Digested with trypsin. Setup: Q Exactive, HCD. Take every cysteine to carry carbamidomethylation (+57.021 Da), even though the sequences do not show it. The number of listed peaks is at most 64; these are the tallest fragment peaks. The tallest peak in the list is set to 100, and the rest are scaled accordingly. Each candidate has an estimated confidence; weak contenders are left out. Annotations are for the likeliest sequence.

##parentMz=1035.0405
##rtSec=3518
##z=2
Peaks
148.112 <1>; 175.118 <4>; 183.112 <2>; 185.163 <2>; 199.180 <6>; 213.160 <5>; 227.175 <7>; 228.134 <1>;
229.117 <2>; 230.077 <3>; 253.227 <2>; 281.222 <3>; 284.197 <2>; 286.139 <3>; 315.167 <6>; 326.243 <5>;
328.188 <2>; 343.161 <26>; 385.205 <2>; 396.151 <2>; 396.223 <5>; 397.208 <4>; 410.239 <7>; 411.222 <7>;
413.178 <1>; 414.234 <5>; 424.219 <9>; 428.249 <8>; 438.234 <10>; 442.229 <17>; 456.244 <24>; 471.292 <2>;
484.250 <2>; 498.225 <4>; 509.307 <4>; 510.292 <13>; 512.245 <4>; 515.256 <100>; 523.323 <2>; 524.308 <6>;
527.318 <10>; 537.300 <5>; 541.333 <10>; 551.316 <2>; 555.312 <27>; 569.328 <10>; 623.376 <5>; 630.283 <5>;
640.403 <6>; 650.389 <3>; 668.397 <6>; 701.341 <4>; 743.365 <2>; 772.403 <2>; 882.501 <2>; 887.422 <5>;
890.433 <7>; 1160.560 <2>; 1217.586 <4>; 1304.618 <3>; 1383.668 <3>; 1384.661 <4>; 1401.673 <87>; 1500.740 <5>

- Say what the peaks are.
  y1 at 175.118, internal LV-CO at 185.163, a2 at 199.180, internal LV at 213.160, b2 at 227.175, internal LGG at 228.134, internal DL at 229.117, internal GGD at 230.077, b3 at 284.197, internal GDL at 286.139, internal DLV at 328.188, internal LGGD at 343.161, internal GDLV at 385.205, internal PSGGN at 413.178, a5 at 428.249, b5-H2O at 438.234, b5 at 456.244, y4-NH3 at 498.225, internal PSGGNV at 512.245, y4 at 515.256, a6 at 541.333, b6-H2O at 551.316, b6 at 569.328, y5 at 630.283, a7 at 640.403, b7-H2O at 650.389, b7 at 668.397, y13++ at 701.341, y6 at 743.365, y7 at 890.433, y10 at 1160.560, y11 at 1217.586, y12 at 1304.618, y13-H2O at 1383.668, y13-H2O iso1 at 1384.661, y13 at 1401.673, y14 at 1500.740

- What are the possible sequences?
  ILGGDLVPSGGNVFLDPNER (confidence 99%)

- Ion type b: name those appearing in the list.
  b2, b3, b5, b6 and b7.